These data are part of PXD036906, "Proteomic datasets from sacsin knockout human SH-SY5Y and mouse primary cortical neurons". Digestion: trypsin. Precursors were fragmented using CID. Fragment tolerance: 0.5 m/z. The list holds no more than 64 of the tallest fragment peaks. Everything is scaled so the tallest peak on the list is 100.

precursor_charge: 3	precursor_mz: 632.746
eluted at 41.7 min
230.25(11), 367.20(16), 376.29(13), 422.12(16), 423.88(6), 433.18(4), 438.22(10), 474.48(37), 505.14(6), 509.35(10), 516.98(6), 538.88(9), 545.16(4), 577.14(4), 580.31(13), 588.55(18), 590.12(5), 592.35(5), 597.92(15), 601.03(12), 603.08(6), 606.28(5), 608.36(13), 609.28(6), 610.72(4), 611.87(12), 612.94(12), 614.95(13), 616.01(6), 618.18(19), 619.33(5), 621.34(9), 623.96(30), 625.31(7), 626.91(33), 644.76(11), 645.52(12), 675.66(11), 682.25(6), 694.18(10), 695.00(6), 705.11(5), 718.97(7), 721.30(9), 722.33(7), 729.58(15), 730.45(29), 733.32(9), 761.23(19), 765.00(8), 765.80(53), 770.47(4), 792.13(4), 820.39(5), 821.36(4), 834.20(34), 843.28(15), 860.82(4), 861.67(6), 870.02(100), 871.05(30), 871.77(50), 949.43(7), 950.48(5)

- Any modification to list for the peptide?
  Yes, this peptide carries a TMT 6/10/11-plex tag on the N-terminus, a TMT 6/10/11-plex tag on K10 and a TMT 6/10/11-plex tag on K11.

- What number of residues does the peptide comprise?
  Its length is 11 residues.

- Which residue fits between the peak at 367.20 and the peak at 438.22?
  Delta = 71.02; match: alanine (A) (residue mass 71.04).

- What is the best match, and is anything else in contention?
  * (tmt)-HAAVLVETIK(tmt)K(tmt): 99%

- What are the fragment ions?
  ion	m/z
y10++	765.80
y4++	474.48
precursor-H2O+++	626.91
y9++	730.45
b10++	761.23
y6++	588.55
b1	367.20
b4	608.36
y1	376.29
y7++	644.76
b2	438.22
b3	509.35
y2	733.32
y5++	538.88
b7	949.43
b4 isotope	609.28
y3++	423.88
b6	820.39

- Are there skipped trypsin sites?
  The count is 1, after K10.

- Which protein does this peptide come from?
  CLIP-associating protein 2 (Clasp2, Q8BRT1), residues 257 to 267.

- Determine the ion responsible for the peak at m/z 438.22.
  Peak at m/z 438.22, assigned b2: the first 2 residues (HA), charge 1+.